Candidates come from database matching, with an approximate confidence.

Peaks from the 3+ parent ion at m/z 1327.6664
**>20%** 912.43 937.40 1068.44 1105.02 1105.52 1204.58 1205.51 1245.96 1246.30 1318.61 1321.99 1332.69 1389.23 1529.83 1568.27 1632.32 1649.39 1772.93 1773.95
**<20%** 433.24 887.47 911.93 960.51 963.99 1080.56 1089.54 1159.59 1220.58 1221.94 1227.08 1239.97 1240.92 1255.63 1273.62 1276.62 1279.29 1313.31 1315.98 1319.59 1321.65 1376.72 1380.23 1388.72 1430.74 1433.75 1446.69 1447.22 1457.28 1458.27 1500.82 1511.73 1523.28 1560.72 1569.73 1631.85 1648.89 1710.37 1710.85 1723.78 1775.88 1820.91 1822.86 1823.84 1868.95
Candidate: GSTPYGGVKLEDLIVKDGLTDVYNKIHMGSC[+57.0215]AENTAK
How sure: 0.90
Also possible: none found
PTMs: carbamidomethylation on C31; Elemental formula: C172H278N46O58S2; Precursor error: +2.9 ppm; Neutral mass: 3979.977 Da
Fragment assignments:
433.24  y4
911.93  y16^2
912.43  y16^2 isotope
937.40  y9
960.51  b10
1068.44  y10
1089.54  b11
1105.02  y20^2
1105.52  y20^2 isotope
1204.58  b12
1205.51  y11
1245.96  y34^3
1318.61  y12
1321.65  prec-H2O^3
1321.99  prec-NH3^3
1380.23  b26-NH3^2
1388.72  b26^2
1389.23  b26^2 isotope
1430.74  b14
1446.69  y13
1457.28  b27^2
1529.83  b15
1560.72  y14
1631.85  y29^2
1710.37  b32^2
1723.78  y15
1772.93  b17
1822.86  y16

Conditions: The study covers Homo sapiens and Mus musculus. Proteins were digested with trypsin. Analysis was carried out on Q Exactive.